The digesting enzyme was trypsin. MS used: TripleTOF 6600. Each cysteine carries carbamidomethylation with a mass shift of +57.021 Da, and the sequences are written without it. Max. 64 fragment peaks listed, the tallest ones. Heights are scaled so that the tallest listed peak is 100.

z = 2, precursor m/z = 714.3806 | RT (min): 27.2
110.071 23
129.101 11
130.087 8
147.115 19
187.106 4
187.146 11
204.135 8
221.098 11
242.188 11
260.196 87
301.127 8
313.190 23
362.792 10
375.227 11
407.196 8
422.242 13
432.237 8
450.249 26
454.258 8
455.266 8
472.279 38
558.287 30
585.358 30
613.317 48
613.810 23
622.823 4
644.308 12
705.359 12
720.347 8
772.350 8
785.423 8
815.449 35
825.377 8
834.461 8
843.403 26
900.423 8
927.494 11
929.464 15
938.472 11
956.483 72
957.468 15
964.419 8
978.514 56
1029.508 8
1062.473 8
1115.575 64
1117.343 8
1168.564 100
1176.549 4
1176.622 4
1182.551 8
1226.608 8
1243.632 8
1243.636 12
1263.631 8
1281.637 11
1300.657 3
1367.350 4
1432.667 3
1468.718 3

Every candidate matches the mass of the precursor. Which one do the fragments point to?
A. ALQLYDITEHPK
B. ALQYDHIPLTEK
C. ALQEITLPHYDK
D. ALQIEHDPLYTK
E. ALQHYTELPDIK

Choose E, ALQHYTELPDIK. Tally of matched b and y ions: 6 for A, 7 for B, 6 for C, 6 for D and 17 for E.

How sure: very strong, 99%
Peak labels:
- 1168.56: b10
- 260.20: y2
- 956.48: b8
- 1115.58: y9
- 978.51: y8
- 613.32: b5
- 472.28: y4
- 815.45: y7
- 558.29: y9 2+
- 585.36: y5
- 843.40: b7
- 450.25: b4
- 110.07: Imm-H
- 313.19: b3
- 613.81: y10-NH3 2+
- 147.12: y1
- 129.10: y1-H2O
- 242.19: y2-H2O
- 375.23: y3
- 938.47: b8-H2O
- 1281.64: b11
- 825.38: b7-H2O
- 130.09: y1-NH3
- 301.13: int HY
- 432.24: b4-H2O
- 454.26: y4-H2O
- 1226.61: y10-NH3
- 1243.63: y10
- 1263.63: b11-H2O